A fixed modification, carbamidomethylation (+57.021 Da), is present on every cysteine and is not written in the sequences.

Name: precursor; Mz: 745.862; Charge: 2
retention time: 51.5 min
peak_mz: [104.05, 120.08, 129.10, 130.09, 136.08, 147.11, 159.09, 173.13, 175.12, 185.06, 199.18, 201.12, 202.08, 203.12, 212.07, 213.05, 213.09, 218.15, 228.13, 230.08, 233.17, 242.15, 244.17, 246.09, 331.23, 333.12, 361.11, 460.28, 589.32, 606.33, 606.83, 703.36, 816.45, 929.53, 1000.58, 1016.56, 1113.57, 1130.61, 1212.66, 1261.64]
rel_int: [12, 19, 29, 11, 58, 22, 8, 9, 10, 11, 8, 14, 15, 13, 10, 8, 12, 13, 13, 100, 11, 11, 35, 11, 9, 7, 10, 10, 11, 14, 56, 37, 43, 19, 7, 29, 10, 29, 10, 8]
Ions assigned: 147.11 (y1 +K); 218.15 (y2 +A); 331.23 (y3 +L); 460.28 (y4 +E); 589.32 (y5 +E); 703.36 (y6 +N); 816.45 (y7 +I); 929.53 (y8 +L); 1016.56 (y9 +S); 1130.61 (y10 +N); 1261.64 (y11 +M); 230.08 (b2 +DN); 361.11 (b3 +M); 129.10 (y1-H2O); 130.09 (y1-NH3); 201.12 (y2-NH3); 1113.57 (y10-NH3); 212.07 (b2-H2O); 213.05 (b2-NH3); 202.08 (a2); 333.12 (a3); 228.13 (int. IN); 246.09 (int. NM); 104.05 (immonium M)
Top candidate: DNMNSLINEELAK
Probability: 99%
Matched intensity: 62%
Protein match: ABC transporter domain-containing protein (PSYICH_LOCUS3900, A0A9P0CNL7)
Position in protein: 331-343
Neutral mass: 1489.709 Da
Residues the ladder does not order: D1-N2

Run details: Sample from Psylliodes chrysocephalus. Experimental condition: material: whole body, adult females (pool of 4). Proteins were proteolysed with trypsin. Fragmentation by HCD; spectra measured on Q Exactive.